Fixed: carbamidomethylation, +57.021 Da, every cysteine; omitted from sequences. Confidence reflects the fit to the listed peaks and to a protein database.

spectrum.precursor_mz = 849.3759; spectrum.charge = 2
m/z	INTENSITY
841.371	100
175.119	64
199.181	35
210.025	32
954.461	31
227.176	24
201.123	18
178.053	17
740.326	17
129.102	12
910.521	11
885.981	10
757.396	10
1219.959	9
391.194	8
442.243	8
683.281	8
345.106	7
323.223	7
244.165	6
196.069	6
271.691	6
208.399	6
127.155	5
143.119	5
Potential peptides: {"DLGSM[Oxidation]SHLTGYETDR": "90%"}
Molecular formula: C69H108N20O28S
Theoretical neutral mass: 1696.7363 Da
Error: +0.6 ppm
Share of listed intensity explained: 51%
Measured neutral mass: 1696.737 Da
Residues whose order the peaks leave open: D1-H7, G10-E12, T13-D14
Annotation: y1 175.119, a2 201.123, y3 391.194, y6 740.326, y7 841.371, y8 954.461

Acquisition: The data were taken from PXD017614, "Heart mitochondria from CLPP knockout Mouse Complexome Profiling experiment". The sample was prepared from Mus musculus. The digesting enzyme was trypsin. Instrument for these spectra: Q Exactive. Note that fragments of known charge are reported as if singly charged.